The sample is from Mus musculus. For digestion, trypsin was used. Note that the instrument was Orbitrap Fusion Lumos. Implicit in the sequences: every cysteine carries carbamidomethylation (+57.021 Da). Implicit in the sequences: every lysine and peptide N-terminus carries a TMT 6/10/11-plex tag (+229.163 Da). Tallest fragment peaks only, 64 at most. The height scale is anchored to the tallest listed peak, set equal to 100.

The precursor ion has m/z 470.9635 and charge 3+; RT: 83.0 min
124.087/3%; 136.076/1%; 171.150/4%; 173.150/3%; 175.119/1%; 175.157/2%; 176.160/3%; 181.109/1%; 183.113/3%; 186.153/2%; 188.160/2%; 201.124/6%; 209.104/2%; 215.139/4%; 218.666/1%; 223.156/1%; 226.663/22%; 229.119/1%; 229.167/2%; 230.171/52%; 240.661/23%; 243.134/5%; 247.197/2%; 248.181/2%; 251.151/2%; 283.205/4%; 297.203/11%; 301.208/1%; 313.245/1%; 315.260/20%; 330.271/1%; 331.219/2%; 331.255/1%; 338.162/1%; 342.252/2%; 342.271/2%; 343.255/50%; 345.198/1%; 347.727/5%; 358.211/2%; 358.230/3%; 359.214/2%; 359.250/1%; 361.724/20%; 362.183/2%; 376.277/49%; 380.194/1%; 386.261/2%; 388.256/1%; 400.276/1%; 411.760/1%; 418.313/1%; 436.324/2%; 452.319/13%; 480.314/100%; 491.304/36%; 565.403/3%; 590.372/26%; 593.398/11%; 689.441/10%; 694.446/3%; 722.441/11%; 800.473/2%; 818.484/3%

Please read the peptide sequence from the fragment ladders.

The precursor appears at m/z 470.9635 with charge 3+; its neutral mass is 1409.869 Da.

y fragments, read from the C-terminus, starting with one water and one proton (19.018):
y1 376.277: +357.259 = K(+229.16)
y2 491.304: +115.027 = D
y3 590.372: +99.068 = V
y4 689.441: +99.069 = V
y5 818.484: +129.043 = E
From the final y ion to the whole peptide (MH+): 592.39 = a gap (residues unknown)

b series read N-terminus first; origin at a proton (1.007):
b1 343.255: +342.248 = L/I with the terminal +229.16
b2 480.314: +137.059 = H
b3 593.398: +113.084 = L/I
b4 722.441: +129.043 = E

Result: IHLEVVDK, 1409.865 Da (calculated). These steps cannot tell L from I.

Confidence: confident, 99%
Peak identities: 201.124 is internal EV-CO, 215.139 is internal LE-CO, 223.156 is internal HL-CO, 229.119 is internal EV, 230.171 is cleaved tag, 240.661 is b(2)++, 243.134 is internal LE, 251.151 is internal HL, 297.203 is b(3)++, 315.260 is a(1)+, 343.255 is b(1)+, 359.250 is y(1)-NH3+, 361.724 is b(4)++, 362.183 is internal HLE-H2O, 376.277 is y(1)+, 380.194 is internal HLE, 452.319 is a(2)+, 480.314 is b(2)+, 491.304 is y(2)+, 565.403 is a(3)+, 590.372 is y(3)+, 593.398 is b(3)+, 689.441 is y(4)+, 694.446 is a(4)+, 722.441 is b(4)+, 800.473 is y(5)-H2O+, 818.484 is y(5)+